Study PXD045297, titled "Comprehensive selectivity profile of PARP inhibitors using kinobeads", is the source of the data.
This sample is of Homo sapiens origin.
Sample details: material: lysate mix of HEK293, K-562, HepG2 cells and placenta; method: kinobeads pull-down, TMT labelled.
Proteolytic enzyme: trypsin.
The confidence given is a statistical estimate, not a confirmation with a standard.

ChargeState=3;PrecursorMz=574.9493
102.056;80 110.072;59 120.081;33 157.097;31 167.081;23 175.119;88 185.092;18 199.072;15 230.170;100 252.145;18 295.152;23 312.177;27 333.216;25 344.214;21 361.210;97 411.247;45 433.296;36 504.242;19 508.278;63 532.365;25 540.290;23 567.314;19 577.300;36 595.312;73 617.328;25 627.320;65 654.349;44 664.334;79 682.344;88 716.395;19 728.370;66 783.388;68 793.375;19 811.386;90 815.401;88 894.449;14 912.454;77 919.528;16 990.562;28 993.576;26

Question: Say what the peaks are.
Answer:
mz,ion
102.056,imm E
110.072,imm H
120.081,imm F
157.097,internal PS-CO
167.081,internal PS-H2O
175.119,y1+
185.092,internal PS
230.170,tag ion
295.152,y2-NH3+
312.177,y2+
333.216,a1+
361.210,b1+
411.247,y3+
508.278,b2+
540.290,y4+
567.314,a3+
577.300,b3-H2O+
595.312,b3+
627.320,y5+
654.349,a4+
664.334,b4-H2O+
682.344,b4+
728.370,y6+
783.388,a5+
793.375,b5-H2O+
811.386,b5+
815.401,y7+
894.449,y8-H2O+
912.454,y8+

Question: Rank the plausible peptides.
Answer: [TMT6plex]-MFSSEPSTSEVHR
Confidence: very high